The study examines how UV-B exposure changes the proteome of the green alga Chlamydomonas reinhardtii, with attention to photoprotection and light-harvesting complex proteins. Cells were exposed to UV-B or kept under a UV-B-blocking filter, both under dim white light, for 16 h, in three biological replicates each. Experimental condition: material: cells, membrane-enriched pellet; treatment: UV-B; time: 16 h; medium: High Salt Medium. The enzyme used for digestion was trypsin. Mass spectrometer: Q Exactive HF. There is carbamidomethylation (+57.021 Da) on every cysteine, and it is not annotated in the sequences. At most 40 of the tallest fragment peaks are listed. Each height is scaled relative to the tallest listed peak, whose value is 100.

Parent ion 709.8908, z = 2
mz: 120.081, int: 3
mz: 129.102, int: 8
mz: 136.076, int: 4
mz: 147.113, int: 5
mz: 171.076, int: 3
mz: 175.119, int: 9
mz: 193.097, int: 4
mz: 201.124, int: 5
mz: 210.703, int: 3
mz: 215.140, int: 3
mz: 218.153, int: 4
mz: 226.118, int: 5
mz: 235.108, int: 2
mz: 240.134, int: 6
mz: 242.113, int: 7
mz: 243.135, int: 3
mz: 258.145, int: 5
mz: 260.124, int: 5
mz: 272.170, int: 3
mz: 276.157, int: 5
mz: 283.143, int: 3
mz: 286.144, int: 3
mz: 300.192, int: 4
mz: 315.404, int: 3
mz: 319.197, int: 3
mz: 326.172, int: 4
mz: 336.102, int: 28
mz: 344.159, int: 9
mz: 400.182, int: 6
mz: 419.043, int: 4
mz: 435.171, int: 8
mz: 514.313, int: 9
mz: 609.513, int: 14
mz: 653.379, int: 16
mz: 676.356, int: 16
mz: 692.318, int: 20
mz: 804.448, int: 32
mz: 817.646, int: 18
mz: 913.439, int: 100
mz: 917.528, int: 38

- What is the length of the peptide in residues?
  Residues: 13.

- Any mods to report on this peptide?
  No, there is none to report.

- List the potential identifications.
  TSALELKDIETAK [0.99]

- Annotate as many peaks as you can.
  147.113 -> y1, 218.153 -> y2, 319.197 -> y3, 676.356 -> y6, 804.448 -> y7, 917.528 -> y8, 260.124 -> b3, 129.102 -> y1-H2O, 201.124 -> y2-NH3, 171.076 -> b2-H2O, 242.113 -> b3-H2O

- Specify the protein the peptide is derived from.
  Translation initiation factor eIF2B subunit alpha (CHLRE_16g687518v5, A0A2K3CW67), residues 111 to 123.

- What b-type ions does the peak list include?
  b3.

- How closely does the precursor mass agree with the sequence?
  Since the calculated m/z is 709.8905, the error works out to +0.4 ppm.